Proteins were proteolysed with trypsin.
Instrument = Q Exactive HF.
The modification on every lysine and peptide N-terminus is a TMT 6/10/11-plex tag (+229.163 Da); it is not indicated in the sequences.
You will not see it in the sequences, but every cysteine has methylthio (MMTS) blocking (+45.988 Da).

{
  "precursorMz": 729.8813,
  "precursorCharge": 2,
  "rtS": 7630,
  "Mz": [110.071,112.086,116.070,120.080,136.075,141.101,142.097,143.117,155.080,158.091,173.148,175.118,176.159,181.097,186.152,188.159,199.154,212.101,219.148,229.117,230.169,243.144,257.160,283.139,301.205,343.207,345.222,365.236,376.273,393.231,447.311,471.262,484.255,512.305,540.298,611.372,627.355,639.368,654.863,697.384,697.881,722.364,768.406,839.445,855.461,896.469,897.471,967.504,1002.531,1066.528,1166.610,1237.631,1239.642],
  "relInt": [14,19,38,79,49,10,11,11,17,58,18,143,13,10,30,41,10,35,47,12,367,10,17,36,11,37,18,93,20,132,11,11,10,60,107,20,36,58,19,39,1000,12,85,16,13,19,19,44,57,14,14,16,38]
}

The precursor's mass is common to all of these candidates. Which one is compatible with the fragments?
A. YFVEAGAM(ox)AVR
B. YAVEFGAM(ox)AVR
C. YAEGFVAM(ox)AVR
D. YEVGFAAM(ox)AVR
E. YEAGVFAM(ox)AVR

Answer: A

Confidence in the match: 99%
What each peak is: 175.118 -> y1+, 345.222 -> y3+, 1066.528 -> y10+, 393.231 -> b1+, 540.298 -> b2+, 639.368 -> b3+, 768.406 -> b4+, 839.445 -> b5+, 896.469 -> b6+, 967.504 -> b7+, 158.091 -> y1-NH3+, 257.160 -> y2-NH3+, 627.355 -> y7-CH4SO+, 855.461 -> y9-CH4SO+, 1002.531 -> y10-CH4SO+, 365.236 -> a1+, 512.305 -> a2+, 611.372 -> a3+, 697.881 -> prec-CH4SO++, 112.086 -> Imm-R-NH3, 120.080 -> Imm-F, 136.075 -> Imm-Y, 230.169 -> cleaved tag, 897.471 -> b6+ isotope